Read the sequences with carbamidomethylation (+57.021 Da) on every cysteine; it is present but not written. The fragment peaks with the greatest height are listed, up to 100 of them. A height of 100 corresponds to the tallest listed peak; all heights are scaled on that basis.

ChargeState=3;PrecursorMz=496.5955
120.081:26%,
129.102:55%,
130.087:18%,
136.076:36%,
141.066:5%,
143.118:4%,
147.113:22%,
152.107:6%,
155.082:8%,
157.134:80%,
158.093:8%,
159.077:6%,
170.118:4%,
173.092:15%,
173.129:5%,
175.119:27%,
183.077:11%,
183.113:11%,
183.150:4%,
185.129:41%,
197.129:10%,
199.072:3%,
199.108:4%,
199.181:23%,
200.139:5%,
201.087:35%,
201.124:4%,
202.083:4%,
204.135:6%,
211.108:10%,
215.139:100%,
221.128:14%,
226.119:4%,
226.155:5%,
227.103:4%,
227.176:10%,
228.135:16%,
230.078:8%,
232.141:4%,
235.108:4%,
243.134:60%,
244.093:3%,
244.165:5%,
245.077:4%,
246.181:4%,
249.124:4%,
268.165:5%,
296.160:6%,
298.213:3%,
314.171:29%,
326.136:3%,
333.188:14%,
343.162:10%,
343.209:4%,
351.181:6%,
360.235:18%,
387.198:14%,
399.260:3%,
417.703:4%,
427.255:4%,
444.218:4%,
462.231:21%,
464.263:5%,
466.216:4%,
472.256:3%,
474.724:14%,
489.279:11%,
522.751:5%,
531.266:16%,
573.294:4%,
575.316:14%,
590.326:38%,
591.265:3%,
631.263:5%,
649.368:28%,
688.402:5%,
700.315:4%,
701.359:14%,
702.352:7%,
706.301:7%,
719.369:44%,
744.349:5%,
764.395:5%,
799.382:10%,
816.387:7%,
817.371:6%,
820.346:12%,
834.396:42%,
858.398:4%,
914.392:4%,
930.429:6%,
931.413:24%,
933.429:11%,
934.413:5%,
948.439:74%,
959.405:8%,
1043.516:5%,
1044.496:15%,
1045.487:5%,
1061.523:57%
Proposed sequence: LEAILNDETERGK, probability 99%
Modified residues: none | Elemental formula: C62H106N18O24 | Precursor error: +1.3 ppm | Bonds covered: 11 of 12 | Protein's organism: Treponema denticola | Measured neutral mass: 1486.765 Da | Residues whose order the peaks leave open: L1-E2
Peak labels:
- a2, 215.139
- int(AI-CO), 157.134
- y8, 948.439
- b2, 243.134
- y9, 1061.523
- y1-H2O, 129.102
- y6, 719.369
- y7, 834.396
- int(AI), 185.129
- y5, 590.326
- int(EA), 201.087
- b3, 314.171
- y8-NH3, 931.413
- int(IL-CO), 199.181
- y1, 147.113
- y1-NH3, 130.087
- y3, 360.235
- y9++, 531.266
- int(LN), 228.135
- int(EA-CO), 173.092
- y9-NH3, 1044.496
- y6-H2O, 701.359
- y8++, 474.724
- int(TER), 387.198
- y4, 489.279
- int(EA-H2O), 183.077
- int(LND), 343.162
- int(IL), 227.176
- int(ND), 230.078
- y7-H2O, 816.387
- y7-NH3, 817.371
- y8-H2O, 930.429
- y2, 204.135
- y6-H2O++, 351.181
- b3-H2O, 296.160
- int(LN-CO), 200.139
- y9-NH3++, 522.751
- y9-H2O, 1043.516
- int(DE), 245.077
- y3-NH3, 343.209
- y5-NH3, 573.294
- y7++, 417.703
- b4, 427.255
- int(ND-CO), 202.083
- int(TERG), 444.218
- int(AIL), 298.213
- a4, 399.260
- y4-NH3, 472.256

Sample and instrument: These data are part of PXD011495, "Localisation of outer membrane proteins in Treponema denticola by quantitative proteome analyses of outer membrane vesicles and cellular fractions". The sample was sourced from Treponema denticola ATCC 35405. Sample conditions: strain: ATCC 35405. Digestion of the proteins employed trypsin. Instrument and fragmentation method: Q Exactive, HCD.